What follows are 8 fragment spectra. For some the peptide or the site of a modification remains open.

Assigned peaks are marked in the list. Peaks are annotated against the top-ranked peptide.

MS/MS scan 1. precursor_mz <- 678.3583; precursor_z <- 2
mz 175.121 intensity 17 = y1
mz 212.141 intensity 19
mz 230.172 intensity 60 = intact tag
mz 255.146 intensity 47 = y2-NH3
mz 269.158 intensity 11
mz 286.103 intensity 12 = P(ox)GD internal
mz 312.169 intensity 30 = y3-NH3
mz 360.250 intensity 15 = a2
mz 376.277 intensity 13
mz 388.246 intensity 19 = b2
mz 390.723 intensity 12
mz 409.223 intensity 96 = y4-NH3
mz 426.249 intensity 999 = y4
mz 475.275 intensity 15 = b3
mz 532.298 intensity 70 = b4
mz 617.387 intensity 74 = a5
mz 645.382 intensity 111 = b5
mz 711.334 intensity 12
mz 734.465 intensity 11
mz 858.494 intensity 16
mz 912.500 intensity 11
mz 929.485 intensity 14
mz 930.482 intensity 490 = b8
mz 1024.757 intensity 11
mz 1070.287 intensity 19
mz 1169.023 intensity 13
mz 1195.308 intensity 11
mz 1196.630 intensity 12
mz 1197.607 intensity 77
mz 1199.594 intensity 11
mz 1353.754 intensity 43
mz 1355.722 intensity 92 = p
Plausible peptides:
- (tmt)-GTSGLP(ox)GDPGPR (70%)

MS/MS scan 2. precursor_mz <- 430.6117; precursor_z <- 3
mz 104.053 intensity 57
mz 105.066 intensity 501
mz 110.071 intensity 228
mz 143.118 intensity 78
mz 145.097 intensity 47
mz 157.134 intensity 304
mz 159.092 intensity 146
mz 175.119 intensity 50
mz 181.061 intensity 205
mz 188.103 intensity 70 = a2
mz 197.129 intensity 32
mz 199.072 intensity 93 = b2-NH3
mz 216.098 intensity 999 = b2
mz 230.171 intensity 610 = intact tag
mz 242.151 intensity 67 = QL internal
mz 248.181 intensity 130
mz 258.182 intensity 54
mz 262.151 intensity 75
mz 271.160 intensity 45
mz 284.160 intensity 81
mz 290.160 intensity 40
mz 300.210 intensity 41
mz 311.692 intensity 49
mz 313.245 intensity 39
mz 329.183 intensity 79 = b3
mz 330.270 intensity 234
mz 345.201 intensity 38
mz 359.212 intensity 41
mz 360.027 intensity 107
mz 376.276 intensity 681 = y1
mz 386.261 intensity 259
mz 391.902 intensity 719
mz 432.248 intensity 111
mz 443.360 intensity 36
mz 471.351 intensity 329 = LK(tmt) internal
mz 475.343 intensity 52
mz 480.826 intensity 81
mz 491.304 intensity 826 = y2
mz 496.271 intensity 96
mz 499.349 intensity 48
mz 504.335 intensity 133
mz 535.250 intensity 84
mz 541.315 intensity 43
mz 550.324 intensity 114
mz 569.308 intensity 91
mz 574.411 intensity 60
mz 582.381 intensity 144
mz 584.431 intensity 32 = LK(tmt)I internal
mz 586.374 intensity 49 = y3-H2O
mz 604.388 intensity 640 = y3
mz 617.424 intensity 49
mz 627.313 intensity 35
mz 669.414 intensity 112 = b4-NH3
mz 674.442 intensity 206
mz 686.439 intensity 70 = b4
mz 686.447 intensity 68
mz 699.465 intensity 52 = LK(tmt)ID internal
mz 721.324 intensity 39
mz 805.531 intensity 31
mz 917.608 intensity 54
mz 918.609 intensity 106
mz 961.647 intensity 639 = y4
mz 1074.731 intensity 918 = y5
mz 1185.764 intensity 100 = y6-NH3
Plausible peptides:
- SQLK(tmt)IDK(tmt) (98%)
Precursor mass error: +1.0 ppm | Taxon: Mus musculus

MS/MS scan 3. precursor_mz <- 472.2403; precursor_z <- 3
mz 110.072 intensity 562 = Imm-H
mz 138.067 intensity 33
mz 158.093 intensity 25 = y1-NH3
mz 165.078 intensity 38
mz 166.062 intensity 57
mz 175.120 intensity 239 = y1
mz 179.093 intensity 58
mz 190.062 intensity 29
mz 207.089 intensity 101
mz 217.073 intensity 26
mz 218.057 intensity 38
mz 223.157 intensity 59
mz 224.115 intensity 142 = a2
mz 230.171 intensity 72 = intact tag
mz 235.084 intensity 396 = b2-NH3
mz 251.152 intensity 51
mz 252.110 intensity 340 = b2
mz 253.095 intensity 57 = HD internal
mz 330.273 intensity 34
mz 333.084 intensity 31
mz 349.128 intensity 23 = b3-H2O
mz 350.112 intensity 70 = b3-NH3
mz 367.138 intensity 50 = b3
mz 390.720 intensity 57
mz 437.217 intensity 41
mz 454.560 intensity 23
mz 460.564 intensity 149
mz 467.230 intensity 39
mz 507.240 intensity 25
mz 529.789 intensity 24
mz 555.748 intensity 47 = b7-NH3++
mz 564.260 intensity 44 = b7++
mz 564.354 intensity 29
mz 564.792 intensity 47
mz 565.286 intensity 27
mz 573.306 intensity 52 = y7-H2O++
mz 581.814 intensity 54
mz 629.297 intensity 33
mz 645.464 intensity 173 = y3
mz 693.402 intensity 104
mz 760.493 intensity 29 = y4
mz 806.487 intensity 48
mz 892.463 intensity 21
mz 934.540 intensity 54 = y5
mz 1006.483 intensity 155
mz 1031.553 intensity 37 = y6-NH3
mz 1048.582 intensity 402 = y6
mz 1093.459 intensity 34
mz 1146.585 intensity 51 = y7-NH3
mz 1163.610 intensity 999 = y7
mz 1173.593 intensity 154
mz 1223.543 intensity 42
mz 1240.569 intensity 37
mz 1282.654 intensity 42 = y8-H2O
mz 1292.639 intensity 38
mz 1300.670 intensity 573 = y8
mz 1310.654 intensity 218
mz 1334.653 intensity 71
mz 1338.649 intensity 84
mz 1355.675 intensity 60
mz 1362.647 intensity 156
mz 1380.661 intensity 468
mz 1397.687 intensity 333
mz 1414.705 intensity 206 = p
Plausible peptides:
- NHDNC(pam)DK(tmt)IR (99%)
Precursor mass error: +0.3 ppm | Taxon: Mus musculus

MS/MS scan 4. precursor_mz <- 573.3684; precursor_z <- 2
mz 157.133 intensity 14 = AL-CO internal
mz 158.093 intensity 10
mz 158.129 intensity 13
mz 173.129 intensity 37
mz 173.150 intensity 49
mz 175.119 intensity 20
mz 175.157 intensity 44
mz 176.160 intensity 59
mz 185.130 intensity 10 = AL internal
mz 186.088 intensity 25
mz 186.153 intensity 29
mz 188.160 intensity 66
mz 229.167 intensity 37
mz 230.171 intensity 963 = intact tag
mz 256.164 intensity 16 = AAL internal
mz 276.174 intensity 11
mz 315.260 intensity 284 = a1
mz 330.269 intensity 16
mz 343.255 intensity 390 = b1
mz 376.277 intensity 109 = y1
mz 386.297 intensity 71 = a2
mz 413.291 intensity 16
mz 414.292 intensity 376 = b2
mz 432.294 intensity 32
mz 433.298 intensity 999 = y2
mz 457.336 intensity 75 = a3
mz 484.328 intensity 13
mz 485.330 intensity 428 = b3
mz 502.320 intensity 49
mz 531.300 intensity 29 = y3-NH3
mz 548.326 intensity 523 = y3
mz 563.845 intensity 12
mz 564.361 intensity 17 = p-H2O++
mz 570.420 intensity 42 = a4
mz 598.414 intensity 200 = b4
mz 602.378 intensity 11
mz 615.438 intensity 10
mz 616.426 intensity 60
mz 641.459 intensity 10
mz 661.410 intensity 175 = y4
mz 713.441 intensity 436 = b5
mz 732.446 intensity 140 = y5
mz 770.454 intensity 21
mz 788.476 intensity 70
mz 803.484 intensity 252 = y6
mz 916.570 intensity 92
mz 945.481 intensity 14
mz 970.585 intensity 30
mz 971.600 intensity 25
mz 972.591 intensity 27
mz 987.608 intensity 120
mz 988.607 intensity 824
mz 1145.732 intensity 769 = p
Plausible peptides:
- (tmt)-LAALN(deam)GK(tmt) (99%)
Precursor mass error: +0.1 ppm

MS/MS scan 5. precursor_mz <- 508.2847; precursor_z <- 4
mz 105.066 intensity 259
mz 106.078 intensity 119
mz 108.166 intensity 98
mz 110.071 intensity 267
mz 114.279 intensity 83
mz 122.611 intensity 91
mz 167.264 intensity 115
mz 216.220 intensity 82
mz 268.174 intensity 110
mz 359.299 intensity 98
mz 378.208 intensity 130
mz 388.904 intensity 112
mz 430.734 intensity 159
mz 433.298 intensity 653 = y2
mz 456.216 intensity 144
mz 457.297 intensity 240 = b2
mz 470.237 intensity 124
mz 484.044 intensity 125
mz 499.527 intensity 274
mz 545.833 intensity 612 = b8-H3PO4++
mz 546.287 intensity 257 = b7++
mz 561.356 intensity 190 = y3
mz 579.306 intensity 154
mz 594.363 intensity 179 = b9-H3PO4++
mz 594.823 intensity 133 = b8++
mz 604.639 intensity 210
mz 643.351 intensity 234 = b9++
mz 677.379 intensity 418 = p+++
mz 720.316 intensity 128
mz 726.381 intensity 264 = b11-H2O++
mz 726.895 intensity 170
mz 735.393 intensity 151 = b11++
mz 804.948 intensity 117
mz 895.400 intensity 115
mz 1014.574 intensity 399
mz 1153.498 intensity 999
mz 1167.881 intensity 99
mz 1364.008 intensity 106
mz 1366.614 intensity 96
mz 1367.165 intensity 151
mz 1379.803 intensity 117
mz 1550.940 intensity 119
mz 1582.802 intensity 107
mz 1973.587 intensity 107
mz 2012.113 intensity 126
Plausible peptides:
- (tmt)-NIVT(ph)PRTPPPSQGK(tmt) (45%)
- (tmt)-NIVTPRT(ph)PPPSQGK(tmt) (20%)

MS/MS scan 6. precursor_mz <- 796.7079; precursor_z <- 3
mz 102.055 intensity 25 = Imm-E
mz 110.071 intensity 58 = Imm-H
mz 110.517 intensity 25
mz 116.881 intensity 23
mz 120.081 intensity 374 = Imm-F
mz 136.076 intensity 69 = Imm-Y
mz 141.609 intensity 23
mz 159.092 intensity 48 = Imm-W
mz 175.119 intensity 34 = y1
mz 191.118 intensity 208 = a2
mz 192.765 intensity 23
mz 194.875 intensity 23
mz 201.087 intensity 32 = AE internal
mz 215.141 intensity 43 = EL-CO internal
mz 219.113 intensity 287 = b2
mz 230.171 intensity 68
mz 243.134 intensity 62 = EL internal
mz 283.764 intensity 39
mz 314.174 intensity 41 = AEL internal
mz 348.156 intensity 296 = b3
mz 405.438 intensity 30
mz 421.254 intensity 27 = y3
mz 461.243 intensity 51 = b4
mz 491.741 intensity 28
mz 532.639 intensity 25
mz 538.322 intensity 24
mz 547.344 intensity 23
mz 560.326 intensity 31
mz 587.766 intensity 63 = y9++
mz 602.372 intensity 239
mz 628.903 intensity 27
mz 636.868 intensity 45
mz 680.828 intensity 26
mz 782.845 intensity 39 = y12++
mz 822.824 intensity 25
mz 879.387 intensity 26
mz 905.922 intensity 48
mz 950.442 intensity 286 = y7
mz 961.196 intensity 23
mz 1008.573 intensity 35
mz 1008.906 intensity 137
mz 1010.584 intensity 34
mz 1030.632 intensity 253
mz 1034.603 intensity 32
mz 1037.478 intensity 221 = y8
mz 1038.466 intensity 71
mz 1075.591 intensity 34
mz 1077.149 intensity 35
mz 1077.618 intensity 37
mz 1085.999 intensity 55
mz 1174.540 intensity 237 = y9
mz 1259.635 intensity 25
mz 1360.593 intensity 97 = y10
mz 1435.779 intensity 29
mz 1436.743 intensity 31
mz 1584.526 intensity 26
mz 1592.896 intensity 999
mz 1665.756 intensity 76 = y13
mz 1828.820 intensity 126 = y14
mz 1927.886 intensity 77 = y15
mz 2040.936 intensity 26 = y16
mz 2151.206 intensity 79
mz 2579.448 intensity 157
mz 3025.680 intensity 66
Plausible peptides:
- FAELVYTGFWHSPEC(pam)EFVR (99%)
Precursor mass error: -1.1 ppm | Taxon: Mus musculus

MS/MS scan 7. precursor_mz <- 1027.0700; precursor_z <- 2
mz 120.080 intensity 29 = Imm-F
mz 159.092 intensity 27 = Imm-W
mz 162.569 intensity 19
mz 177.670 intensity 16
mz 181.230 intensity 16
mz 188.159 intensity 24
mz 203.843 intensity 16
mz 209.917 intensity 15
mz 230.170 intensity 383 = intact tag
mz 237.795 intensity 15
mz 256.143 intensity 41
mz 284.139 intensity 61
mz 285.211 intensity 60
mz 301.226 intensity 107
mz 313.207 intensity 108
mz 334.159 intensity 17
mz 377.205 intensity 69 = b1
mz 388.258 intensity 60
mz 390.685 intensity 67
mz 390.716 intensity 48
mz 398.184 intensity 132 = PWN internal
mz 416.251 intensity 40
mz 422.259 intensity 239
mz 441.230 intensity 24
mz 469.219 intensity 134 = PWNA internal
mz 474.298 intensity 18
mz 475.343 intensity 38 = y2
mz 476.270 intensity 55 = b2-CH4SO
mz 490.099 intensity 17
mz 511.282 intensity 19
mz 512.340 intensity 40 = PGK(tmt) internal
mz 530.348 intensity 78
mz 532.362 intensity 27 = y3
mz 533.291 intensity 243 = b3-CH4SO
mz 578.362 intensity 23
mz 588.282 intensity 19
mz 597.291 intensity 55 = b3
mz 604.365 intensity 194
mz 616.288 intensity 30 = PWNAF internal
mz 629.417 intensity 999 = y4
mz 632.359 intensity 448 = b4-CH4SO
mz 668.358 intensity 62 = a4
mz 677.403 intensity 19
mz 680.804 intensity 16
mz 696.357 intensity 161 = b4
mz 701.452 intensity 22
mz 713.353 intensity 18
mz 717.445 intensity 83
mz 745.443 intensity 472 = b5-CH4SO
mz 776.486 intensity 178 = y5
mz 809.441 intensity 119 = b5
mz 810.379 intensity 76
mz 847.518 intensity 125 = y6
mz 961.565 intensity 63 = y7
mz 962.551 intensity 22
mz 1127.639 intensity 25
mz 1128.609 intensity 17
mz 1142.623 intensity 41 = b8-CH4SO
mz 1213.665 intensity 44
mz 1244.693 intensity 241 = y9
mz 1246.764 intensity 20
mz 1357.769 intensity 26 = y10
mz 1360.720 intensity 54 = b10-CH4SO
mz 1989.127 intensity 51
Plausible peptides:
- (tmt)-M(ox)YGVLPWNAFPGK(tmt)V (99%)
Precursor mass error: -0.9 ppm | Taxon: Mus musculus

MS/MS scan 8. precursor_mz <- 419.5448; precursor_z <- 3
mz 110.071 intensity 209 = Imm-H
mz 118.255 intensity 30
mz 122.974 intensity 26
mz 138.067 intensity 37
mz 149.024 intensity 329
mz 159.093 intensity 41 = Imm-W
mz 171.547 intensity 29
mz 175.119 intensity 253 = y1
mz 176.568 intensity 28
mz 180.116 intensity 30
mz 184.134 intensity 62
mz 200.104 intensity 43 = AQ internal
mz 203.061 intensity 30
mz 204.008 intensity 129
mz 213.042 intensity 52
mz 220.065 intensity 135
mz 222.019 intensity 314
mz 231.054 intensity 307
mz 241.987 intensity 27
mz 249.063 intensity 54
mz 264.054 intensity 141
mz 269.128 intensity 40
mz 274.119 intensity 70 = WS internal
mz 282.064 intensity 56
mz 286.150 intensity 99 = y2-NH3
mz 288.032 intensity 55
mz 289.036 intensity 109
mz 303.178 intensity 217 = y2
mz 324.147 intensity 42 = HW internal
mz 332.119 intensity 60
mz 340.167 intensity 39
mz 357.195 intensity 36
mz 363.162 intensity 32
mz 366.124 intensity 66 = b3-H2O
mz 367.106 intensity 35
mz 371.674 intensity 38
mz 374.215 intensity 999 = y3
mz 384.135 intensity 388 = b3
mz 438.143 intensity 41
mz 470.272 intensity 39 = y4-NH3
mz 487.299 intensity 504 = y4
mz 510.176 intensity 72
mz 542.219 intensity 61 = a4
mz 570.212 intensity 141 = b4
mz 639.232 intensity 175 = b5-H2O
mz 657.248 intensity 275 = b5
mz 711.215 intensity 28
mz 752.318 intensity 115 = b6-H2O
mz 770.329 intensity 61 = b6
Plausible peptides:
- DMHWSLLAQR (99%)
Precursor mass error: -0.5 ppm | Taxon: Mus musculus

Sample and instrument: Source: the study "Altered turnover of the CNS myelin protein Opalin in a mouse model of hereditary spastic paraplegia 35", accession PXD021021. The analysed material came from Mus musculus. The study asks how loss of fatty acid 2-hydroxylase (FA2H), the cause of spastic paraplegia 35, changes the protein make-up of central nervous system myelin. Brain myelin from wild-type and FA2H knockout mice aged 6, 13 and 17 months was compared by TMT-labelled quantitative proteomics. Proteins were proteolysed with trypsin. The data come from LTQ Orbitrap Velos. Fragments with a clear isotope pattern were recalculated as singly charged ions.